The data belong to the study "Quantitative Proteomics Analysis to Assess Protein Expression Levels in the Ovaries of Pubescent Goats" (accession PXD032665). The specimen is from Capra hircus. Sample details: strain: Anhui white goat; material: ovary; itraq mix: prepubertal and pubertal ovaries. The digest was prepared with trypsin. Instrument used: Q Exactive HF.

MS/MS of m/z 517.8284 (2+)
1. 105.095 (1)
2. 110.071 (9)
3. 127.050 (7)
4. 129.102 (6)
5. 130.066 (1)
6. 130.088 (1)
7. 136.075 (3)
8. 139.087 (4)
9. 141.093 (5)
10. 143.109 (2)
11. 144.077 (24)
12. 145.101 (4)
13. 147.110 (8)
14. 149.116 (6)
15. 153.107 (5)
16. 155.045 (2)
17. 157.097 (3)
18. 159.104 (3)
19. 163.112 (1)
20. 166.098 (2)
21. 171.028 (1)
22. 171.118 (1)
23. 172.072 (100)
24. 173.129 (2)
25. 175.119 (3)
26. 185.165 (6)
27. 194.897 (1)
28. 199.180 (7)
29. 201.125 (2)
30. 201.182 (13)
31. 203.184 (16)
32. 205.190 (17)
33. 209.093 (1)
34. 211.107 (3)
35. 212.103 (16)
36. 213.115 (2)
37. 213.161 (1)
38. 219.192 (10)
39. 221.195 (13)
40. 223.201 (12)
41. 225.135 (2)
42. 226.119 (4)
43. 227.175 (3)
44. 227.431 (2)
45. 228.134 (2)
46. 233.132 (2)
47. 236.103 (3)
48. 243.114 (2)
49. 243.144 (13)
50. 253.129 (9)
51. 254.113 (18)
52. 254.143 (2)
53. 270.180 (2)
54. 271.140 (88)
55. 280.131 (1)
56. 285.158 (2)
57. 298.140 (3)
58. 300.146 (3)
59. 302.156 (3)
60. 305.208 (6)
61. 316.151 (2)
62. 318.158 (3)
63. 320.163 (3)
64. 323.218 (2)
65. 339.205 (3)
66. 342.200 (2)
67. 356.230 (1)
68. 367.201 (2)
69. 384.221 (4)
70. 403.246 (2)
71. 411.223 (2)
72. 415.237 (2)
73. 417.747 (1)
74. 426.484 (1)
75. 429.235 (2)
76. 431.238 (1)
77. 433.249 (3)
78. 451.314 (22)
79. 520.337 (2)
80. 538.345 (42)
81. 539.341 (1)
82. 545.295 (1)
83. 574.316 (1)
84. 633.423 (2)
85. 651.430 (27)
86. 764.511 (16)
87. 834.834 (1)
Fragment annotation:
451.314	y1
538.345	y2
651.430	y3
764.511	y4
172.072	b2
271.140	b3
384.221	b4
520.337	y2-H2O
633.423	y3-H2O
155.045	b2-NH3
253.129	b3-H2O
254.113	b3-NH3
367.201	b4-NH3
144.077	a2
243.144	a3
129.102	int(GV-CO)
157.097	int(GV)
199.180	int(IL-CO)
227.175	int(IL)
270.180	int(GVI)
305.208	cleaved tag
Proposed peptide: NGVILSK[iTRAQ8plex]
ID confidence: 95%
PTMs: an iTRAQ 8-plex tag on K7
Calculated monoisotopic mass: 1033.6438 Da
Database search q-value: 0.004
Measured neutral mass: 1033.642 Da
Order not fixed by the main ion series: N1-G2